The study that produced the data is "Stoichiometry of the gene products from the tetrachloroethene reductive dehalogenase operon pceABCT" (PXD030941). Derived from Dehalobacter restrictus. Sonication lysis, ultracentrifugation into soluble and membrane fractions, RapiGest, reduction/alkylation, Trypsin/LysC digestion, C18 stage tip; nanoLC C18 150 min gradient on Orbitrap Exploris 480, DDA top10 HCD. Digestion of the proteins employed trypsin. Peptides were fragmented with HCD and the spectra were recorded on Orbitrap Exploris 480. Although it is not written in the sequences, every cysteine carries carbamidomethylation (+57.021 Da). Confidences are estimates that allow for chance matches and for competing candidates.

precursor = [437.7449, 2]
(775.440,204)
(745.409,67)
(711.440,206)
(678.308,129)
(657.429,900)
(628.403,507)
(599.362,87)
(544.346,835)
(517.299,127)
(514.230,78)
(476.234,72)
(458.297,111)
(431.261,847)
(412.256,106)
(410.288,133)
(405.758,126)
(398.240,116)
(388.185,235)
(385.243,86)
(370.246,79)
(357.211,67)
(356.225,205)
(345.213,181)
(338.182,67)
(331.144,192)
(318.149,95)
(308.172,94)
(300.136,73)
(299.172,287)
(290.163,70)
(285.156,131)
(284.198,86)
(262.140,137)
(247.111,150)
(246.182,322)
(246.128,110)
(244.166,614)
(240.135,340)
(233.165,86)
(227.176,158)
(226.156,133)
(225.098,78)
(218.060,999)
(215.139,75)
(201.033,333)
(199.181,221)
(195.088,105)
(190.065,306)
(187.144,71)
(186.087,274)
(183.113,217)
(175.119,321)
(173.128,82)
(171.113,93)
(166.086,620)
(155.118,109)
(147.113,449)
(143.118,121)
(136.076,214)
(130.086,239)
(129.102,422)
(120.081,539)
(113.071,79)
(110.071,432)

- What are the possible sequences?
  GCLIGQVK (secure, 99%)

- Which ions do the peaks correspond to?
  129.102: y1-H2O | 130.086: y1-NH3 | 147.113: y1 | 190.065: a2 | 218.060: b2 | 246.182: y2 | 284.198: internal LIG | 285.156: internal GQV | 299.172: internal IGQ | 331.144: b3 | 357.211: y3-NH3 | 398.240: internal IGQV | 412.256: internal LIGQ | 431.261: y4 | 544.346: y5 | 657.429: y6
Apparently also in the isolation window: VM(+15.99)GIITPK [z=2] - 244.166: y2 | 247.111: b2 | 345.213: y3 | 458.297: y4 | 628.403: y6 | 775.440: y7